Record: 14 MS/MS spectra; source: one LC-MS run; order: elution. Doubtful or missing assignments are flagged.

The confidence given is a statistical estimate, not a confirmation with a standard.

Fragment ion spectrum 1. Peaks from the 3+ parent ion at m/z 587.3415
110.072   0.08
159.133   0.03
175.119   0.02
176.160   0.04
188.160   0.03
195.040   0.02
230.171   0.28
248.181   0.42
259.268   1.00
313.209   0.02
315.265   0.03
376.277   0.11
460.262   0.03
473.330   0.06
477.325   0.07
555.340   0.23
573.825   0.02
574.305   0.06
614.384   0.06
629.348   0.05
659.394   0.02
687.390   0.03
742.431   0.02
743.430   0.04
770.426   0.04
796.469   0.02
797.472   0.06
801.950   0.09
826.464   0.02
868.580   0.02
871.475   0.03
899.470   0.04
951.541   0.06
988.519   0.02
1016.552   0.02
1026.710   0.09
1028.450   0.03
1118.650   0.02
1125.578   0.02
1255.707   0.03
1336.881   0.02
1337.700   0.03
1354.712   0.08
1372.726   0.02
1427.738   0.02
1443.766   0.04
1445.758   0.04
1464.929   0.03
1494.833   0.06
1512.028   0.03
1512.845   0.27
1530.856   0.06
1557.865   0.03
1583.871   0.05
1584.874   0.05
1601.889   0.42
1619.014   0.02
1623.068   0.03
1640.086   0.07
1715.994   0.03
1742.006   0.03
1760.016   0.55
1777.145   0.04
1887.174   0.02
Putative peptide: no confident match
Neutral mass: 1759.003 Da

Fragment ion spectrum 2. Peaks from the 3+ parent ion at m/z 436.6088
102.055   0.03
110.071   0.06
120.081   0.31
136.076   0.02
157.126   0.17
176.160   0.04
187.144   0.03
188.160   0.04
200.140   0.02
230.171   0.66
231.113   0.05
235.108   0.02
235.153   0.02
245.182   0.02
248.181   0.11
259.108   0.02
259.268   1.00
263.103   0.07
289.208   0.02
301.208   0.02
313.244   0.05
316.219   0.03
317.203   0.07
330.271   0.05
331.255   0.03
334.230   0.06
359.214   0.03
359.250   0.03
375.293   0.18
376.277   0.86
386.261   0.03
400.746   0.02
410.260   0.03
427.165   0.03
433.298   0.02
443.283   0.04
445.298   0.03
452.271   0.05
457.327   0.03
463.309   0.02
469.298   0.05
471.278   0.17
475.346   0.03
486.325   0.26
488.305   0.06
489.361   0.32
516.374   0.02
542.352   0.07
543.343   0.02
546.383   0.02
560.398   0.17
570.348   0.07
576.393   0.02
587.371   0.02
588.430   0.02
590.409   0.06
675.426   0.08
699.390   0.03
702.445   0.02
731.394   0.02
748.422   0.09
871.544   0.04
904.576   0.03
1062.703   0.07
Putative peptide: K[TMT6plex]QFDAIK[TMT6plex]
ID confidence: 50%
Also possible: [TMT6plex]-KQFDAIK[TMT6plex] (30%)
Too few site-determining ions to place the modification firmly.
Neutral mass: 1306.805 Da
What each peak is (best match):
376.28  y1
489.36  y2
245.18  y2++
560.40  y3
675.43  y4
486.33  b2
317.20  b3++
748.42  b4
359.25  y1-NH3
469.30  b2-NH3
235.15  b2-NH3++
731.39  b4-NH3
330.27  a1
120.08  imm F
230.17  intact tag

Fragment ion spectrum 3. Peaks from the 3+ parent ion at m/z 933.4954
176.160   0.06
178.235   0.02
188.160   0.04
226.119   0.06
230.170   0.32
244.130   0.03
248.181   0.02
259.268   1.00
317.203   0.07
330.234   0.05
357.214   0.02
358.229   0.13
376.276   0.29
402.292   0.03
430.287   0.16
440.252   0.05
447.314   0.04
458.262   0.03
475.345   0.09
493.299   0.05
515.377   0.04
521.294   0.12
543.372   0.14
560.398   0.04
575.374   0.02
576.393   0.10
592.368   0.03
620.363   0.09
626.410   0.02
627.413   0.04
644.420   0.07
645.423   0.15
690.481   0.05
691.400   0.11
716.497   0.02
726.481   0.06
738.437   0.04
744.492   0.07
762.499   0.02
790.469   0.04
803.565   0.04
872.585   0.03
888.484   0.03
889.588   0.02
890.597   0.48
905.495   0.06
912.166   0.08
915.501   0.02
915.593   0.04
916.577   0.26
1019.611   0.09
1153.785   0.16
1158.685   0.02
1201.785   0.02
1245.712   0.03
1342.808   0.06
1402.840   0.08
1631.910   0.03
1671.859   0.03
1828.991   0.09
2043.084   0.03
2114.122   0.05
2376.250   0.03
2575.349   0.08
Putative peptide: [TMT6plex]-QYVAVDGGM[Oxidation]NDNIRPALYQAK[TMT6plex] via the M+1 peak
ID confidence: 98%
Intensity explained: 34%; Neutral mass: 2797.464 Da (M+1 peak)
What each peak is:
376.28  y1
447.31  y2
575.37  y3
738.44  y4
1019.61  y7
1402.84  y10
1631.91  y12
358.23  b1
521.29  b2
620.36  b3
691.40  b4
790.47  b5
905.50  b6
430.29  y2-NH3
1158.69  y8-NH3
1828.99  y15-CH4SO
2043.08  y17-CH4SO
2114.12  y18-CH4SO
2376.25  y20-CH4SO
330.23  a1
493.30  a2
592.37  a3
230.17  intact tag

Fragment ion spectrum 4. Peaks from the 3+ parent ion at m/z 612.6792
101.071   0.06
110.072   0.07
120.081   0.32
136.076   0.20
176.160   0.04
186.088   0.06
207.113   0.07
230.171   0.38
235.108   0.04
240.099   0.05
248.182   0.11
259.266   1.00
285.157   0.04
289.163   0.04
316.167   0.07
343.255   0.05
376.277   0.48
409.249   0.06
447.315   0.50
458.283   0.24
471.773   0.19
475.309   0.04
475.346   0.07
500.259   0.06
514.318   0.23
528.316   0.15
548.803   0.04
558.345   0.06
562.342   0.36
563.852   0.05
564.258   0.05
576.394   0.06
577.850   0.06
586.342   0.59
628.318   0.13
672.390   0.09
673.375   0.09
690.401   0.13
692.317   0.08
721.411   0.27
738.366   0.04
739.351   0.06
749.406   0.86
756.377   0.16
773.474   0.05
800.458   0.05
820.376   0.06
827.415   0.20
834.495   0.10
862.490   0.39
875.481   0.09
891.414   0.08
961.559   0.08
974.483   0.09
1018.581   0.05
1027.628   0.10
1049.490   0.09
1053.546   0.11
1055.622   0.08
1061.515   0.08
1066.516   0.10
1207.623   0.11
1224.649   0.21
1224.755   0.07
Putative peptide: [TMT6plex]-LDQYIVGQQN[Deamidated]AK[TMT6plex]
ID confidence: 99%
Intensity explained: 52%; Neutral mass: 1835.016 Da
What each peak is:
376.28  y1
447.32  y2
562.34  y3
690.40  y4
875.48  y6
343.26  b1
458.28  b2
586.34  b3
749.41  b4
862.49  b5
961.56  b6
1018.58  b7
672.39  y4-H2O
673.38  y4-NH3
558.35  a3
721.41  a4
834.50  a5
186.09  int(GQ)
285.16  int(VGQ)
101.07  imm Q
136.08  imm Y
230.17  intact tag

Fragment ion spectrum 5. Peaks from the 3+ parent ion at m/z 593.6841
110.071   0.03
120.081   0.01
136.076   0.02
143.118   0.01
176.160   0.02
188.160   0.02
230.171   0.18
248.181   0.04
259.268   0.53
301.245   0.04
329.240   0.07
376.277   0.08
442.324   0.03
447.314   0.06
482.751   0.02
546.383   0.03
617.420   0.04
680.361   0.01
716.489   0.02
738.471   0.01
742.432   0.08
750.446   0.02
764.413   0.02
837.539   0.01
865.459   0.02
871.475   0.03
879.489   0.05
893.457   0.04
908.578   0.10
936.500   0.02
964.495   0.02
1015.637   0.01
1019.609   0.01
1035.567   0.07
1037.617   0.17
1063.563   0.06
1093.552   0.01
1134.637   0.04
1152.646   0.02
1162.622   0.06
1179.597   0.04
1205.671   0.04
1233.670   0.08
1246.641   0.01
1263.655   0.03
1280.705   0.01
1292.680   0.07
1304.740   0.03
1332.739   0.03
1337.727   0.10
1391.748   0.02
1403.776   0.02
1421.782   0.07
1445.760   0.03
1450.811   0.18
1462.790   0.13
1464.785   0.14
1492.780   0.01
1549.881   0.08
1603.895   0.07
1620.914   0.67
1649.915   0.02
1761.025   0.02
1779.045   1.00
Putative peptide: [TMT6plex]-VIGQDEAVVAVAK[TMT6plex], carrying a sodium ion in place of a proton (+21.982 Da) at an undetermined site
ID confidence: 90%
Neutral mass: 1778.030 Da
What each peak is:
376.28  y1
447.31  y2
546.38  y3
617.42  y4
716.49  y5
1037.62  y8
1152.65  y9
1280.71  y10
1337.73  y11
1450.81  y12
329.24  b1
442.32  b2
742.43  b5
893.46  b6
964.50  b7
1063.56  b8
1162.62  b9
1233.67  b10
1332.74  b11
1403.78  b12
1019.61  y8-H2O
1134.64  y9-H2O
301.25  a1
865.46  a6
936.50  a7
1035.57  a8
1205.67  a10
1304.74  a11
1779.05  p
230.17  intact tag

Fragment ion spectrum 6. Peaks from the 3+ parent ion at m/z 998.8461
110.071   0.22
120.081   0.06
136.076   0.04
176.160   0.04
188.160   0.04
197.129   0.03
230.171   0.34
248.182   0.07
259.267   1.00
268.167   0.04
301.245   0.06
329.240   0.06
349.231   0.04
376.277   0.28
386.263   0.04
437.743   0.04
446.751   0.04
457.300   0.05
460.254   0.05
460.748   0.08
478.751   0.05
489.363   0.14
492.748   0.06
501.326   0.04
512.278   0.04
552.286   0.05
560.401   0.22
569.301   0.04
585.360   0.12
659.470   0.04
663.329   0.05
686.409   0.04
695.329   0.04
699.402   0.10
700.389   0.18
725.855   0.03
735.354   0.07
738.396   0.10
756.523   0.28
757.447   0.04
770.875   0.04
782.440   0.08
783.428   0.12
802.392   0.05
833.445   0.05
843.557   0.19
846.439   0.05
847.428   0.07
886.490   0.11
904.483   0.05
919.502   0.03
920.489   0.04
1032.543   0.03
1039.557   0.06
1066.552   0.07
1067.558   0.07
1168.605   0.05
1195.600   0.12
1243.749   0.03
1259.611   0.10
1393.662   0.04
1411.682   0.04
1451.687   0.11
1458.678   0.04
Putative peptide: [TMT6plex]-VGAQN[Deamidated]M[Oxidation]HFEESGAFTGEISPVALK[TMT6plex]
ID confidence: 75%
Also possible: [TMT6plex]-VGAQNM[Oxidation]HFEESGAFTGEISPVALK[TMT6plex] via the M+1 peak (10%)
Either deamidation, or the instrument picked a heavier isotope.
Neutral mass: 2993.516 Da
What each peak is (best match):
376.28  y1
489.36  y2
560.40  y3
659.47  y4
756.52  y5
843.56  y6
1243.75  y10
329.24  b1
386.26  b2
457.30  b3
585.36  b4
700.39  b5
847.43  b6
492.75  b7++
695.33  b10++
783.43  b6-CH4SO
920.49  b7-CH4SO
1067.56  b8-CH4SO
301.25  a1
268.17  int(PVA)
110.07  imm H
120.08  imm F
230.17  intact tag

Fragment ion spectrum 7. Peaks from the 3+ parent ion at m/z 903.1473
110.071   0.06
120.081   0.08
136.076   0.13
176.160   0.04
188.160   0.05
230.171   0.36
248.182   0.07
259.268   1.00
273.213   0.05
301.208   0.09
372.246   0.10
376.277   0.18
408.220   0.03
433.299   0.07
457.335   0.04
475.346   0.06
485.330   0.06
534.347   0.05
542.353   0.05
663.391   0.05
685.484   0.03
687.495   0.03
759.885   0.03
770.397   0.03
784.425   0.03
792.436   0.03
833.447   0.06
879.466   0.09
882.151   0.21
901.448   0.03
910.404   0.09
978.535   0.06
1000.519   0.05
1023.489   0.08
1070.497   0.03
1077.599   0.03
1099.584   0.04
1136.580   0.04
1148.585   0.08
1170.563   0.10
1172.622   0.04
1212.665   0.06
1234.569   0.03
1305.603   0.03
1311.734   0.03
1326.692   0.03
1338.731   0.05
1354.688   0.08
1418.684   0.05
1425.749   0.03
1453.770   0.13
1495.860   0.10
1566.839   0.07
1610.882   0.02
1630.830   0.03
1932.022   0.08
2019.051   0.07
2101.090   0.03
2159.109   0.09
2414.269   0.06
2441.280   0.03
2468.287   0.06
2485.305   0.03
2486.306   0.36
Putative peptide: [TMT6plex]-AALGM[Oxidation]SGYTDALVLVVSEETGK[TMT6plex] with a sodium ion in place of a proton (+21.982 Da) (unlocalised)
ID confidence: 90%
Neutral mass: 2706.420 Da
What each peak is:
376.28  y1
433.30  y2
534.35  y3
663.39  y4
792.44  y5
879.47  y6
978.54  y7
1077.60  y8
1610.88  y13
1932.02  y16
2019.05  y17
301.21  b1
372.25  b2
485.33  b3
542.35  b4
833.45  b7
1234.57  b10
1305.60  b11
1418.68  b12
1630.83  b14
2159.11  y19-CH4SO
1170.56  b10-CH4SO
1354.69  b12-CH4SO
1566.84  b14-CH4SO
273.21  a1
457.34  a3
136.08  imm Y
230.17  intact tag

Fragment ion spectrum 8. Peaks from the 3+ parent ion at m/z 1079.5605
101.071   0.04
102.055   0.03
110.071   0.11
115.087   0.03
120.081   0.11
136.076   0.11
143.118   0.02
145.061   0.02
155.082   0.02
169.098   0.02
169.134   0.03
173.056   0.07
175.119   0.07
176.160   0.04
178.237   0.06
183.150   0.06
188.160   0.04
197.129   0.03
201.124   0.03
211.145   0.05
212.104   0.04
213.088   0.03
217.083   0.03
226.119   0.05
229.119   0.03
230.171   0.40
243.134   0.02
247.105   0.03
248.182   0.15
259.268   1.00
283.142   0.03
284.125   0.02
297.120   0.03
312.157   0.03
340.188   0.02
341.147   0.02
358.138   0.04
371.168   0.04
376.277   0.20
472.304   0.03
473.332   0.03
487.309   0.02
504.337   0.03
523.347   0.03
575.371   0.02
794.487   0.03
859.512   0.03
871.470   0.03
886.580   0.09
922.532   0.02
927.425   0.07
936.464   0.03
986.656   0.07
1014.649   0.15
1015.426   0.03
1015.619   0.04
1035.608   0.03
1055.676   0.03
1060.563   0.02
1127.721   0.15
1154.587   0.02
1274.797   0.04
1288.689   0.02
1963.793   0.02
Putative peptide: [TMT6plex]-K[TMT6plex]LADGAIFYAVDDDANFSLMSDLER via the M+2 peak
ID confidence: 65%
Neutral mass: 3235.660 Da (M+2 peak)
What each peak is:
175.12  y1
886.58  b4
472.30  b5++
1014.65  b6
1127.72  b7
1274.80  b8
1060.56  b16-H2O++
102.06  imm E
120.08  imm F
136.08  imm Y
230.17  intact tag

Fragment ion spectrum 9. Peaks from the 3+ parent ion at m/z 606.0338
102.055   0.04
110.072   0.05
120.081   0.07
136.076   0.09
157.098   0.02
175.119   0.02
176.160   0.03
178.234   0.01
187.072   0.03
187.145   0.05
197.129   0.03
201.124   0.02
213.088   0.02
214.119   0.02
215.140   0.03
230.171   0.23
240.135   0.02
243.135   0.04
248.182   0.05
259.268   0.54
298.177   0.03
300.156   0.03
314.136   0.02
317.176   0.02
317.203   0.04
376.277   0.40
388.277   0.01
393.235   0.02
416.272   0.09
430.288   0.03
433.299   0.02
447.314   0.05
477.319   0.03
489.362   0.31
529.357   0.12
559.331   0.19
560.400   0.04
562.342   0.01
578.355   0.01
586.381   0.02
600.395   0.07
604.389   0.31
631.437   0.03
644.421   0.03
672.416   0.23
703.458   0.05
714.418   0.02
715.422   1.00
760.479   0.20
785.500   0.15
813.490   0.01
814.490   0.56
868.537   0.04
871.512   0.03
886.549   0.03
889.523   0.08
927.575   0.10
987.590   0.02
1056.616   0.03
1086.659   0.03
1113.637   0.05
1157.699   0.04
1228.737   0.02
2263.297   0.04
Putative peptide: [TMT6plex]-SVIADVLEGVN[Deamidated]LK[TMT6plex]
ID confidence: 99%
Intensity explained: 64%; Neutral mass: 1815.080 Da
What each peak is:
376.28  y1
489.36  y2
604.39  y3
703.46  y4
760.48  y5
889.52  y6
317.20  b1
416.27  b2
529.36  b3
600.40  b4
715.42  b5
814.49  b6
927.58  b7
1056.62  b8
1113.64  b9
586.38  y3-H2O
871.51  y6-H2O
388.28  a2
157.10  int(GV)
187.07  int(AD)
215.14  int(LE-CO)
243.14  int(LE)
300.16  int(IAD)
102.06  imm E
230.17  intact tag

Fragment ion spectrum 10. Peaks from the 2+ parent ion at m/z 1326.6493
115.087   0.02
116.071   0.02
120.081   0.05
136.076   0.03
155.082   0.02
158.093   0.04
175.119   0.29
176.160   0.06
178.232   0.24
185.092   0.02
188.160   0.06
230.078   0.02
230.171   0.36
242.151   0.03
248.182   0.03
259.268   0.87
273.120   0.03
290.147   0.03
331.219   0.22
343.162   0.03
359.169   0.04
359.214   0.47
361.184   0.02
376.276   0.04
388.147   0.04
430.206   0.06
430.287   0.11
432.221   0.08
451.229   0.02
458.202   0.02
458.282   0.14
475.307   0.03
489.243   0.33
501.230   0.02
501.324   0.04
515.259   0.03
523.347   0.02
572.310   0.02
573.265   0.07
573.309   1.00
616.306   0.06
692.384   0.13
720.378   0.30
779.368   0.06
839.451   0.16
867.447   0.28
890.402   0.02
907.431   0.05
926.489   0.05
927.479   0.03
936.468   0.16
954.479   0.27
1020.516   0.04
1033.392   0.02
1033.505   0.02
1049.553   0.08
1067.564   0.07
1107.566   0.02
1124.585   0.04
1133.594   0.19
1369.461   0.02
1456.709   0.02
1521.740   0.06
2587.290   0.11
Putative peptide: [TMT6plex]-EVDFFSIGTNDLIQYTM[Oxidation]AADR via the M+1 peak
ID confidence: 98%
Intensity explained: 67%; Neutral mass: 2651.284 Da (M+1 peak)
What each peak is:
175.12  y1
290.15  y2
361.18  y3
432.22  y4
359.21  b1
458.28  b2
573.31  b3
720.38  b4
867.45  b5
954.48  b6
1067.56  b7
1124.59  b8
158.09  y1-NH3
273.12  y2-NH3
515.26  y5-CH4SO
616.31  y6-CH4SO
779.37  y7-CH4SO
907.43  y8-CH4SO
1020.52  y9-CH4SO
1133.59  y10-CH4SO
936.47  b6-H2O
1049.55  b7-H2O
331.22  a1
430.29  a2
692.38  a4
839.45  a5
926.49  a6
230.08  int(ND)
242.15  int(IQ)
343.16  int(NDL)
388.15  int(GTND)
120.08  imm F
136.08  imm Y
230.17  intact tag

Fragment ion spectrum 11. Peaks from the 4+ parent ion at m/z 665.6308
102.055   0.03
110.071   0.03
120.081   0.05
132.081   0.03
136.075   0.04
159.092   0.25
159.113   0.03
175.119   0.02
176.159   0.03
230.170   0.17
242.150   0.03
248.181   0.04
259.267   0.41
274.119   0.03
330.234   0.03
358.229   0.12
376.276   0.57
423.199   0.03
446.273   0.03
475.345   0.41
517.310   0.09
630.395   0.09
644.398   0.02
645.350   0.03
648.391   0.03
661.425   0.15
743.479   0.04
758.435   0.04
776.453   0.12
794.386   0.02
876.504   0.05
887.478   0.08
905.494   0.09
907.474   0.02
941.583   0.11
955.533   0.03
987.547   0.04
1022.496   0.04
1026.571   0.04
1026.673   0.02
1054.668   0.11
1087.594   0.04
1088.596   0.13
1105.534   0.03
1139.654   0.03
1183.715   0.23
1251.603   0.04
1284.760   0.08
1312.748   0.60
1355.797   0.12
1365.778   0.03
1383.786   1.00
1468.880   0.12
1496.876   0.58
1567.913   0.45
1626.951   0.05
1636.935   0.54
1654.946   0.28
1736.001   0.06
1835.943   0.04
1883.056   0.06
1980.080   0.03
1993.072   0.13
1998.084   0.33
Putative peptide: [TMT6plex]-QPEK[TMT6plex]LEEALASVEDWVK[TMT6plex] via the M+1 peak
ID confidence: 99%
Intensity explained: 80%; Neutral mass: 2658.494 Da (M+1 peak)
What each peak is:
376.28  y1
475.35  y2
661.43  y3
776.45  y4
905.49  y5
358.23  b1
941.58  b4
1054.67  b5
1183.72  b6
1312.75  b7
1383.79  b8
1496.88  b9
1567.91  b10
1654.95  b11
1883.06  b13
1998.08  b14
644.40  y3-NH3
758.44  y4-H2O
887.48  y5-H2O
1365.78  b8-H2O
1636.94  b11-H2O
1736.00  b12-H2O
1980.08  b14-H2O
330.23  a1
1026.67  a5
1284.76  a7
1355.80  a8
1468.88  a9
1626.95  a11
955.53  int(PEK[TMT6plex]LEE)
102.06  imm E
159.09  imm W
230.17  intact tag

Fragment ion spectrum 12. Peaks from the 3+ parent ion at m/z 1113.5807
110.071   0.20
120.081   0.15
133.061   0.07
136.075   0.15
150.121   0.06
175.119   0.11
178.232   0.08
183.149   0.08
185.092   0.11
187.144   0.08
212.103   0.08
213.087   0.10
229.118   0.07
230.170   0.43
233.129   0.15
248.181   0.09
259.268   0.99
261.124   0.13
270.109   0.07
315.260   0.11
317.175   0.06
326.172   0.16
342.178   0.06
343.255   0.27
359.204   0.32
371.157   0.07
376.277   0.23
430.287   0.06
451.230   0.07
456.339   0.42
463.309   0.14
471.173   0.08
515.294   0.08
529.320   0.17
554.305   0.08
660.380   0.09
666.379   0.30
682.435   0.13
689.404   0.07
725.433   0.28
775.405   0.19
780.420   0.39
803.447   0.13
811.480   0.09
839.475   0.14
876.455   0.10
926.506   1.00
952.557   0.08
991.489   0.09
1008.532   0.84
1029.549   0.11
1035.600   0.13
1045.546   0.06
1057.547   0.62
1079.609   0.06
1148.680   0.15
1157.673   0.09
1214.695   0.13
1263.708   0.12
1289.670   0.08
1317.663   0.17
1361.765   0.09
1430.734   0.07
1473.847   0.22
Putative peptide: [TMT6plex]-ILPEEDMPYLPDGTPIDIM[Oxidation]LNPLGVPSR via the M+1 peak
ID confidence: 99%
Intensity explained: 49%; Neutral mass: 3337.720 Da (M+1 peak)
What each peak is:
175.12  y1
359.20  y3
515.29  y5
725.43  y7
839.48  y8
952.56  y9
343.26  b1
456.34  b2
682.44  b4
811.48  b5
926.51  b6
1057.55  b7
1317.66  b9
342.18  y3-NH3
1035.60  y10-CH4SO
1148.68  y11-CH4SO
1263.71  y12-CH4SO
1473.85  y14-CH4SO
315.26  a1
1029.55  a7
1289.67  a9
270.11  int(PDG)
326.17  int(LPD)
371.16  int(PDGT)
471.17  int(PEED)
136.08  imm Y
230.17  intact tag

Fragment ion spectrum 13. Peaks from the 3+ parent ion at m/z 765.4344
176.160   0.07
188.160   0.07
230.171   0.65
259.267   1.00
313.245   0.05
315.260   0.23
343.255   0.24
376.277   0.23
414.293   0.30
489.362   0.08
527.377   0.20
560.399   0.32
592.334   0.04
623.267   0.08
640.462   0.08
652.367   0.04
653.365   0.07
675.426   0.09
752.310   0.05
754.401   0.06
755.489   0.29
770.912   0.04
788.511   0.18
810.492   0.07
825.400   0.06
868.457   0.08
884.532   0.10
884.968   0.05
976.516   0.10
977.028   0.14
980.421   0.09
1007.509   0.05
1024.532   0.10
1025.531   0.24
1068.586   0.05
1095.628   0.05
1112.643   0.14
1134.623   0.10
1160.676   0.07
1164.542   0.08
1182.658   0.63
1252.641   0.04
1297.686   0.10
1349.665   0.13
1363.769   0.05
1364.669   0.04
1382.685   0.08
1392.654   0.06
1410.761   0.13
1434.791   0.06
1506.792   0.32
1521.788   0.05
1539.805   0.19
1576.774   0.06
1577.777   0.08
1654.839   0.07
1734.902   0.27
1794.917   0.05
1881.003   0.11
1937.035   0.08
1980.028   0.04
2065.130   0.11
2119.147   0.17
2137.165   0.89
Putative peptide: [TMT6plex]-IAILDEIDSGLDIDALK[TMT6plex] with a sodium ion in place of a proton (+21.982 Da); the site is not settled
ID confidence: 90%
Neutral mass: 2293.281 Da
What each peak is:
376.28  y1
489.36  y2
560.40  y3
675.43  y4
788.51  y5
1095.63  y8
1182.66  y9
1297.69  y10
1410.76  y11
1539.81  y12
1654.84  y13
1881.00  y15
343.26  b1
414.29  b2
527.38  b3
640.46  b4
755.49  b5
884.53  b6
1112.64  b8
1506.79  b12
1734.90  b14
315.26  a1
230.17  intact tag

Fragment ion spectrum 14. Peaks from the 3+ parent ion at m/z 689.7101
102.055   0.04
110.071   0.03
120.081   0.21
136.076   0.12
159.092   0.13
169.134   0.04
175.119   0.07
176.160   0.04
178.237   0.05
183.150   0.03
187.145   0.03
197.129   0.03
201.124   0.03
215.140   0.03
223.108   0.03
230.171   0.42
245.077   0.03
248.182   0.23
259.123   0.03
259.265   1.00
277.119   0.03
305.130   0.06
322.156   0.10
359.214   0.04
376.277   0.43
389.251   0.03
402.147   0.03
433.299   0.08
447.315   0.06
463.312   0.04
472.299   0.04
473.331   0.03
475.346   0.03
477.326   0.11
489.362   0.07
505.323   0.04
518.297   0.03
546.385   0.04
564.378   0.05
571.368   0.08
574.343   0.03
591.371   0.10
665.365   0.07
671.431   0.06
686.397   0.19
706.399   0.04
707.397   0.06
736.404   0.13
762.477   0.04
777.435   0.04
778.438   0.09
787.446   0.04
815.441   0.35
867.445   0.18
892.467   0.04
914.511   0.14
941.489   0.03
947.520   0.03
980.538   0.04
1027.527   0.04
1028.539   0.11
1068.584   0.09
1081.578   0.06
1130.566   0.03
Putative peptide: [TMT6plex]-ELVDEVATLMAFEITR via the M+1 peak
ID confidence: 99%
Intensity explained: 37%; Neutral mass: 2066.108 Da (M+1 peak)
What each peak is:
175.12  y1
389.25  y3
518.30  y4
665.37  y5
736.40  y6
867.45  y7
980.54  y8
1081.58  y9
359.21  b1
472.30  b2
571.37  b3
686.40  b4
815.44  b5
914.51  b6
1068.58  b8-H2O
787.45  a5
102.06  imm E
120.08  imm F
230.17  intact tag

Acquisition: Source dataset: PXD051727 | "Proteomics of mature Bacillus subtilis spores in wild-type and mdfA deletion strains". Species of origin: Bacillus subtilis PY79. Spores lysed in 8 M urea, reduced with TCEP, alkylated with chloroacetamide, digested with LysC and trypsin, C18 desalted, TMT10plex labelled, high-pH reversed-phase fractionated into 8 fractions; nano-UPLC C18 with Orbitrap Fusion Lumos HCD data-dependent acquisition. Sample conditions: strain: PY79; material: mature spores; extract: high pH reversed-phase peptide fraction; fraction: 4. The digesting enzyme was trypsin.